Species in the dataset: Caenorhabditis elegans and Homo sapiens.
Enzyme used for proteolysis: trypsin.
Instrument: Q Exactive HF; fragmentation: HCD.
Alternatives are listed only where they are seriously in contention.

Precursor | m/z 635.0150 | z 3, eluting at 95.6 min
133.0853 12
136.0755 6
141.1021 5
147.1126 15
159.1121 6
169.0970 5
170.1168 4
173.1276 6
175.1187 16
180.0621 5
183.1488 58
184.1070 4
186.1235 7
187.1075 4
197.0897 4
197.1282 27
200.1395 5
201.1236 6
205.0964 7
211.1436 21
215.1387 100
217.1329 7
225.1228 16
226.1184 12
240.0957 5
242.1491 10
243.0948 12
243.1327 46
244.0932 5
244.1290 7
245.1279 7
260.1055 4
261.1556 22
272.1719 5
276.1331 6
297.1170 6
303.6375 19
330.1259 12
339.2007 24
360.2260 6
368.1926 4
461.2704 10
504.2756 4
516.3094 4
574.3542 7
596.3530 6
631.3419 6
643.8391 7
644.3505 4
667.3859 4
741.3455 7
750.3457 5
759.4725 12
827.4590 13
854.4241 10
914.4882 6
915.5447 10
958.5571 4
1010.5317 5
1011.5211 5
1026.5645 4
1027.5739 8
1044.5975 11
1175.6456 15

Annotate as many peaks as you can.
y1	147.1126
y2	261.1556
y3	360.2260
y4	461.2704
y5	574.3542
y6	759.4725
y8	915.5447
y9	1044.5975
y10	1175.6456
b2	243.1327
y2-17	244.1290
y9-17	1027.5739
y11-17^2+	643.8391
b2-18	225.1228
a2	215.1387
int. TV-28	173.1276
int. PI-28	183.1488
int. TV	201.1236
int. PI	211.1436
int. FP-28	217.1329
int. IQ	242.1491
int. FP	245.1279
int. QM	260.1055
int. PIQ	339.2007

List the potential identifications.
ELFPIQMEGVK[+57.0215]LTVNK (90%)

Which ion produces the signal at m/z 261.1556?
m/z 261.1556 corresponds to y2, i.e. the last 2 residues (NK), charge 1+.

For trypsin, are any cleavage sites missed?
None present.

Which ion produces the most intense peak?
The peak at m/z 215.1387 is assigned to a2, which represents the first 2 residues (EL), charge 1+, minus CO.